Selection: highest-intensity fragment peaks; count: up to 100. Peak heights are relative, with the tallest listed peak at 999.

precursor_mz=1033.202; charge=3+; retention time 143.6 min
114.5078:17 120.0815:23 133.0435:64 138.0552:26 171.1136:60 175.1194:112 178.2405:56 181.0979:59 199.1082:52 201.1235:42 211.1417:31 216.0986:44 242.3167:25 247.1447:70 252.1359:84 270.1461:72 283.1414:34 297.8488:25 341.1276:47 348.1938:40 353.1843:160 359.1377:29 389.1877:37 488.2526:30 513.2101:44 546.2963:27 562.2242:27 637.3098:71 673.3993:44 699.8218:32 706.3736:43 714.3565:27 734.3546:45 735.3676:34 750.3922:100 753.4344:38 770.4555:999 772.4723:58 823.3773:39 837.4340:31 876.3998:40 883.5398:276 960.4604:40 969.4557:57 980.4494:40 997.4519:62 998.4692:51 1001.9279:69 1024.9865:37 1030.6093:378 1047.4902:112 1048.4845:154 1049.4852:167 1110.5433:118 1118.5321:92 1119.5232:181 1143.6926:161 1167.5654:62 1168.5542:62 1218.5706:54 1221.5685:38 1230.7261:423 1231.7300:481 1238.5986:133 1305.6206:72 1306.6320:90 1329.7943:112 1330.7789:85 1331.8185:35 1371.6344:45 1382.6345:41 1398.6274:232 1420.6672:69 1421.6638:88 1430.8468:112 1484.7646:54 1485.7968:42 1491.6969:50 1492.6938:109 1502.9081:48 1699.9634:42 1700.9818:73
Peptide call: TNANVHLSC(+57.02)IGAC(+57.02)PTATVSLFLPGQTLVR
P(correct): 99%
Mods: carbamidomethylation on C9 and carbamidomethylation on C13; Formula: C134H221N39O41S2; Cleavages seen: 18 of 28; Source protein: Nicotinic receptor-associated protein 4 (nra-4, H2KYE0); Species: Caenorhabditis elegans; Neutral mass: 3096.584 Da
Peak assignments:
770.4555 → y7
1231.7300 → y11 iso1
1230.7261 → y11
1030.6093 → y9
883.5398 → y8
1398.6274 → b13
1143.6926 → y10
1238.5986 → b12
1110.5433 → b10
1430.8468 → y13
175.1194 → y1
1329.7943 → y12
750.3922 → b7
252.1359 → int. PTA-H2O
270.1461 → int. PTA
637.3098 → b6
133.0435 → immonium C(cam)
1167.5654 → b11
997.4519 → b9
171.1136 → int. IG
181.0979 → int. PT-H2O
969.4557 → b19-NH3++
199.1082 → int. PT
341.1276 → int. C(+57.02)PT-H2O
673.3993 → y6
216.0986 → b2
201.1235 → int. LS
1699.9634 → y16
348.1938 → int. SLF
876.3998 → b17-NH3++
1221.5685 → b12-NH3
753.4344 → y7-NH3
283.1414 → int. PGQ
699.8218 → b13++
837.4340 → b8
359.1377 → int. C(+57.02)PT
120.0815 → immonium F

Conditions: The sample was obtained from Caenorhabditis elegans. Experimental condition: material: whole body; genotype: wild type; treatment: Pseudomonas lurida MYb11; time: 12 h post L4 (young adult); medium: peptone-free medium plates. Proteins were digested with trypsin. The fragmentation method was HCD, and the measurements were made on Orbitrap Fusion Lumos.